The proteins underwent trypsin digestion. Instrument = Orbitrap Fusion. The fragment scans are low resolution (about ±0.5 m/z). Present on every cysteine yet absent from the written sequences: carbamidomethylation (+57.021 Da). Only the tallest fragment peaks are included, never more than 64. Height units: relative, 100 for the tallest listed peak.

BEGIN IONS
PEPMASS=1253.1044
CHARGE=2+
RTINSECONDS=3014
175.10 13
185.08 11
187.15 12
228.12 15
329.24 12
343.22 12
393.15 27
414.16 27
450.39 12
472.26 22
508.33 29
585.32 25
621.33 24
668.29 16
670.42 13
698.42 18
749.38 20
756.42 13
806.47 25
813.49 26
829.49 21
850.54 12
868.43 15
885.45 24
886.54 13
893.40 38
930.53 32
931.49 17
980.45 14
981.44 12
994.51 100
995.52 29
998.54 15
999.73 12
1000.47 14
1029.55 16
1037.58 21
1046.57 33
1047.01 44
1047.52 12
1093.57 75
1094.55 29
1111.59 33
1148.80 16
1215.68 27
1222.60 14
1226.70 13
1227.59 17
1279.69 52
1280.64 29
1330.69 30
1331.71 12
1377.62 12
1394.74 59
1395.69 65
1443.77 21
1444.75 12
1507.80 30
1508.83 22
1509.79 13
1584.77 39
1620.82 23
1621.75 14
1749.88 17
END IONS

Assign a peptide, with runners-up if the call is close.
ADLNPSSAELLDWVTSGQIDAM[Oxidation]R (prob. 0.99)

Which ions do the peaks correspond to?
y1 (175.10), b2 (187.15), y3 (393.15), b4 (414.16), y4 (508.33), y5 (621.33), b7-NH3 (668.29), y6 (749.38), b8 (756.42), y7 (806.47), b9-NH3 (868.43), b9 (885.45), b9 isotope (886.54), y8 (893.40), b10-H2O (980.45), y9 (994.51), y9 isotope (995.52), b10 (998.54), b10 isotope (999.73), y19-H2O++ (1037.58), y19++ (1046.57), y10 (1093.57), b11 (1111.59), b12 (1226.70), y11 (1279.69), y11 isotope (1280.64), y12-NH3 (1377.62), y12 (1394.74), b13-NH3 (1395.69), y13 (1507.80), y13 isotope (1508.83), y14 (1620.82), y14 isotope (1621.75), y15 (1749.88)

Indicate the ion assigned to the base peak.
The m/z 994.51 peak is y9, meaning the last 9 residues (TSGQIDAMR), charge 1+.

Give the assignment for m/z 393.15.
The peak at m/z 393.15 is the ion y3, which here means the last 3 residues (AMR), charge 1+.

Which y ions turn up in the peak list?
y1, y3, y4, y5, y6, y7, y8, y9, y10, y11, y12, y13, y14, y15 and y19.

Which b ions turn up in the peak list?
b2, b4, b8, b9, b10, b11 and b12.